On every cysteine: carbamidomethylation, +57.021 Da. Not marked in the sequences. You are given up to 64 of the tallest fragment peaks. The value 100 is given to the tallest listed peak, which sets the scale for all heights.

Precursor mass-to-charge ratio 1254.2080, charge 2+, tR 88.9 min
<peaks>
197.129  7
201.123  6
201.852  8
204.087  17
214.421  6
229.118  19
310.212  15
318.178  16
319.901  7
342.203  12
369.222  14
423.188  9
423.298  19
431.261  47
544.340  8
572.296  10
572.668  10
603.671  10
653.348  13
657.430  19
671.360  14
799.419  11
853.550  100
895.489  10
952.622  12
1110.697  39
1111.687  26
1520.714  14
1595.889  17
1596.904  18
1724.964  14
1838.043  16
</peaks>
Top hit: VELESLLQDEQIASVPVLILGNK, high, 99%
PTMs: none
Monoisotopic mass: 2506.3894 Da
Precursor mass error: +4.8 ppm
Bond coverage: 11 of 22
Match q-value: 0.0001
Precursor neutral mass: 2506.401 Da
Fragment matches:
<peaks>
197.129  7 int(VP)
201.123  6 a2
201.852  8 none
204.087  17 none
214.421  6 none
229.118  19 b2
310.212  15 int(PVL)
318.178  16 y3
319.901  7 none
342.203  12 b3
369.222  14 none
423.188  9 none
423.298  19 int(PVLI)
431.261  47 y4
544.340  8 y5
572.296  10 none
572.668  10 none
603.671  10 none
653.348  13 b6-H2O
657.430  19 y6
671.360  14 b6
799.419  11 none
853.550  100 y8
895.489  10 none
952.622  12 y9
1110.697  39 y11
1111.687  26 none
1520.714  14 none
1595.889  17 y15
1596.904  18 y15 isotope
1724.964  14 none
1838.043  16 none
</peaks>

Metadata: Proteins were cut into peptides with trypsin. Spectra were acquired by HCD fragmentation.